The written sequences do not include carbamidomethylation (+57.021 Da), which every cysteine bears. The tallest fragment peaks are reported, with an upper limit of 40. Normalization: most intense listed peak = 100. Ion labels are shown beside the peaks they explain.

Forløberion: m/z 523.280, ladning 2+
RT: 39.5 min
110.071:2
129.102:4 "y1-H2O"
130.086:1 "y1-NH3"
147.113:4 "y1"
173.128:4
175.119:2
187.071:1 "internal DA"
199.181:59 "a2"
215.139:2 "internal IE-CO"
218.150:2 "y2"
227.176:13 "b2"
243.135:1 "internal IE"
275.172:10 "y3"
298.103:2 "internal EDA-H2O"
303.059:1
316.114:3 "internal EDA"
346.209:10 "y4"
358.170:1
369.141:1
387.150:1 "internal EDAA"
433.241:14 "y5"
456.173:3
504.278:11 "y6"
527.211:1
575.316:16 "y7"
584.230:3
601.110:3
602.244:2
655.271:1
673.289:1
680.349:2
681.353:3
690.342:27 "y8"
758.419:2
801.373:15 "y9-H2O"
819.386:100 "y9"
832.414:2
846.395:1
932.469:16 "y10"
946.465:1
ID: LIEDAASAGAK, secure
PTMs: none
Calculated mass: 1044.5451 Da
Explained intensity: 89%
Backbone bonds with an ion: 10 of 10
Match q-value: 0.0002
From protein: Nitrilase and fragile histidine triad fusion protein NitFhit (g.22834, A0A1B6F7C5)
Location: 63-73
Residues whose order the peaks leave open: none

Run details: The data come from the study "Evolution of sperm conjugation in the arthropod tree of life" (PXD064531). Recorded for this sample: organism: Cuerna striata; material: spermatostyles (pooled from several males); extract: SDS-PAGE gel slice, in-gel tryptic digest; fraction: gel slice 3. Digestion protease: trypsin. Acquired on Orbitrap Fusion Lumos.